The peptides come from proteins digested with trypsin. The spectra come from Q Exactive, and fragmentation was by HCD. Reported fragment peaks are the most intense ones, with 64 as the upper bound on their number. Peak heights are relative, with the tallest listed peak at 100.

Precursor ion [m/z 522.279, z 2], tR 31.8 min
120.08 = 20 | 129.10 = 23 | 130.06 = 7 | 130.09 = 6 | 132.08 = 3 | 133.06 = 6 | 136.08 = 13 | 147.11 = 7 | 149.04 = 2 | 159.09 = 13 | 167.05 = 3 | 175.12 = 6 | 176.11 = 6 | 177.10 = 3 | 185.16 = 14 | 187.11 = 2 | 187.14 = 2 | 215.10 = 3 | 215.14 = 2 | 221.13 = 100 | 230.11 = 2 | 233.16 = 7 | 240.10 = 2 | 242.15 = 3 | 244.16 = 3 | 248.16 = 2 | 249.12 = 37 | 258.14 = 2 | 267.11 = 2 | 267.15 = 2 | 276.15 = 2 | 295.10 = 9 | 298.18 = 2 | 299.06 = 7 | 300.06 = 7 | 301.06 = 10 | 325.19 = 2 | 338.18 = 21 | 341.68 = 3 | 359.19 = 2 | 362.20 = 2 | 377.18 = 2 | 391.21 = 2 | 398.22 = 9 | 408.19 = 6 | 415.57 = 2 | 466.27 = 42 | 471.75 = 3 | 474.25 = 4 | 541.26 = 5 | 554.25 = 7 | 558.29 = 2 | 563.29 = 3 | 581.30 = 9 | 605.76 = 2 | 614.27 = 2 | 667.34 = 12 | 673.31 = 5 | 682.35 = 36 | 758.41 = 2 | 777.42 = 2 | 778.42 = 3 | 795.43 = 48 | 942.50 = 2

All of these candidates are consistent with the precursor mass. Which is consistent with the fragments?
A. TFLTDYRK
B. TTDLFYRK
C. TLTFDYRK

It's A: TFLTDYRK.

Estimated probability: 0.99
Annotated peaks: y1 = 147.11; y3 = 466.27; y4 = 581.30; y5 = 682.35; y5(2+) = 341.68; y6 = 795.43; y6(2+) = 398.22; y7 = 942.50; y7(2+) = 471.75; b2 = 249.12; b3 = 362.20; y1-H2O = 129.10; y1-NH3 = 130.09; y4-H2O = 563.29; y6-H2O = 777.42; a2 = 221.13; int LT-CO = 187.14; int LT = 215.14; F immonium = 120.08; Y immonium = 136.08